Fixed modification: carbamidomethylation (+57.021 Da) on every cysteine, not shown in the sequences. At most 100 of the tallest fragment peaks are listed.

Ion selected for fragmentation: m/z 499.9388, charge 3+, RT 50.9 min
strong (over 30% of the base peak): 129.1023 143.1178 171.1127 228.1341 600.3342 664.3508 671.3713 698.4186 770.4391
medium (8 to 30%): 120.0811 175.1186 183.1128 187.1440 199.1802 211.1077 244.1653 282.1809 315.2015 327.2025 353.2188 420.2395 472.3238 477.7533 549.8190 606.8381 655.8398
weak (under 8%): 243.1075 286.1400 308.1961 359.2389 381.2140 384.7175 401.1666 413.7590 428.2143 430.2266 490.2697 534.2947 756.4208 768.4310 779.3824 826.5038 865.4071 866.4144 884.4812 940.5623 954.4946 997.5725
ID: GLDNTGNKPELLAR
Match confidence: high
Lower-ranked matches: -
Modified residues: none | Calculated monoisotopic mass: 1496.7947 Da | Precursor mass error: -0.1 ppm | Explained intensity: 41% | Backbone bonds with an ion: 10 of 13 | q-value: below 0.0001 | Protein match: SAP domain-containing protein (CELE_Y53G8AR.6, Q9N3G0) | Observed mass: 1496.795 Da
Assignments: y1 175.1186, y3 359.2389, y4 472.3238, y6 698.4186, y7 826.5038, y7^2 413.7590, y8 940.5623, y9 997.5725, y10^2 549.8190, y11^2 606.8381, y12^2 664.3508, b2 171.1127, b3 286.1400, y12-NH3^2 655.8398, a2 143.1178
Likely interfering peptide: LNVAVADAPK/2 at m/z 499.29, with b2 228.1341, y2 244.1653, y3 315.2015, b3 327.2025, y4 430.2266, y6 600.3342, y7 671.3713, y8 770.4391, y9 884.4812

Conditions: This sample is of Caenorhabditis elegans origin. The study asks whether mild iron depletion, through frataxin silencing or the iron chelator bipyridine, protects C. elegans against hypoxia-, age- and proteotoxicity-induced neuromuscular decline, possibly by counteracting ferroptosis. Proteomics of worm lysates was used to examine the mechanism. Sample conditions: material: whole worms; extract: tryptic digest of worm lysate. Proteolytic enzyme: trypsin. Acquisition was done on Q Exactive.